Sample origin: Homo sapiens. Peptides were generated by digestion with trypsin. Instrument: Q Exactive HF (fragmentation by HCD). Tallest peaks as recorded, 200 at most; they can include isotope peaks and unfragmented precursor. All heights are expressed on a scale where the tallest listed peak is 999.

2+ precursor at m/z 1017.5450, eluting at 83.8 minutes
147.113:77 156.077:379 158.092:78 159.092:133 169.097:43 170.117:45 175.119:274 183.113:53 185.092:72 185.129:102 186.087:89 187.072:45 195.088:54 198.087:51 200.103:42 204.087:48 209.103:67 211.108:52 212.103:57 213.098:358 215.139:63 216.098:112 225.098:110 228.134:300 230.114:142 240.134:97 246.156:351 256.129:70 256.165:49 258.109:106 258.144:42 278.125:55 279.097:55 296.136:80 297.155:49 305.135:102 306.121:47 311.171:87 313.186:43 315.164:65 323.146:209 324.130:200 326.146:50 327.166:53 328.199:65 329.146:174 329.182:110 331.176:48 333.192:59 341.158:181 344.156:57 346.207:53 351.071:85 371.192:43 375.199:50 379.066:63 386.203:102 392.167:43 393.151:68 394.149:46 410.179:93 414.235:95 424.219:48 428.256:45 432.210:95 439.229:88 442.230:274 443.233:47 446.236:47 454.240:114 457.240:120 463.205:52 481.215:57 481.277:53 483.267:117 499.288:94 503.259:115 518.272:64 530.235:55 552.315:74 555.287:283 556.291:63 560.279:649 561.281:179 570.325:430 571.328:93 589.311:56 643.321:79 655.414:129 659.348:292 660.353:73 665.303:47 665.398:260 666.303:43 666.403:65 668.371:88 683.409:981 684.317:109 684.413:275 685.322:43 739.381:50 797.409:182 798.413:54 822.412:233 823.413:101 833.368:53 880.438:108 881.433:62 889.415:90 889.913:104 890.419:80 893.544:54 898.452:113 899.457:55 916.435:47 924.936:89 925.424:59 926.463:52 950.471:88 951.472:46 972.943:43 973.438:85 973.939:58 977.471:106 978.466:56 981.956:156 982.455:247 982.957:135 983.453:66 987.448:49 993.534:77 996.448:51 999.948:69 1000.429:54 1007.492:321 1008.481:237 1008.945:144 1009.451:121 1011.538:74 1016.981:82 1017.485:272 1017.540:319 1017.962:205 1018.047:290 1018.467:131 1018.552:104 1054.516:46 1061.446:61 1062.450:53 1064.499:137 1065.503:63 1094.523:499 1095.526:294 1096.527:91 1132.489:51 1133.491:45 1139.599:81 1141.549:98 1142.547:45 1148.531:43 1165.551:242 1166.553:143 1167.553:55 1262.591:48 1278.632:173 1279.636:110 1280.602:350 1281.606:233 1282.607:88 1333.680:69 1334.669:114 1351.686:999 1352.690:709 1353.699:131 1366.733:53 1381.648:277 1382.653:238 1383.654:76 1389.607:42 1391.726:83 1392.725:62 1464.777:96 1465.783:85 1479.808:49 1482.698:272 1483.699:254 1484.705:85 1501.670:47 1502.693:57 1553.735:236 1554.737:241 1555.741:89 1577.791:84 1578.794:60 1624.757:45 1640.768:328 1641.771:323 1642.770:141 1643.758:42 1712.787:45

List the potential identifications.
{"IAAGEKIPLSQEEITLQGH": "very high, 99%"}

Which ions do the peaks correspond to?
156.077 [y1 +H]; 213.098 [y2 +G]; 341.158 [y3 +Q]; 454.240 [y4 +L]; 555.287 [y5 +T]; 668.371 [y6 +I]; 797.409 [y7 +E]; 926.463 [y8 +E]; 1054.516 [y9 +Q]; 1141.549 [y10 +S]; 1351.686 [y12 +PL]; 1464.777 [y13 +I]; 185.129 [b2 +IA]; 256.165 [b3 +A]; 313.186 [b4 +G]; 442.230 [b5 +E]; 570.325 [b6 +K]; 683.409 [b7 +I]; 893.544 [b9 +PL]; 1366.733 [b13]; 1479.808 [b14 +I]; 195.088 [y2-18]; 323.146 [y3-18]; 324.130 [y3-17]; 1333.680 [y12-18]; 1334.669 [y12-17]; 424.219 [b5-18]; 552.315 [b6-18]; 665.398 [b7-18]; 414.235 [a5]; 655.414 [a7]; 1017.540 [prec^2]; 200.103 [int AAG]; 258.109 [int AGE]; 297.155 [int GEK-18]; 311.171 [int LSQ-18]; 315.164 [int GEK]; 329.146 [int AAGE]; 329.182 [int LSQ]; 386.203 [int AGEK]; 684.317 [int PLSQEE]; 443.233 [b5+i]; 556.291 [y5+i]; 571.328 [b6+i]; 666.403 [b7-18+i]; 684.413 [b7+i]; 685.322 [int PLSQEE+i]; 798.413 [y7+i]; 1018.047 [prec^2+i]; 1018.552 [prec^2+2i]; 1142.547 [y10+i]; 1352.690 [y12+i]; 1353.699 [y12+2i]; 1465.783 [y13+i]

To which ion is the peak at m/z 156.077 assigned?
Assignment for m/z 156.077: y1, i.e. the last residue (H), charge 1+.

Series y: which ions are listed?
y1, y2, y3, y4, y5, y6, y7, y8, y9, y10, y12 and y13.

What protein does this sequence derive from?
Methylcrotonoyl-CoA carboxylase subunit alpha, mitochondrial (MCCC1, Q96RQ3), residues 362 to 380.

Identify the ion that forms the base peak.
Peak m/z 1351.686 -> y12: the last 12 residues (PLSQEEITLQGH), charge 1+.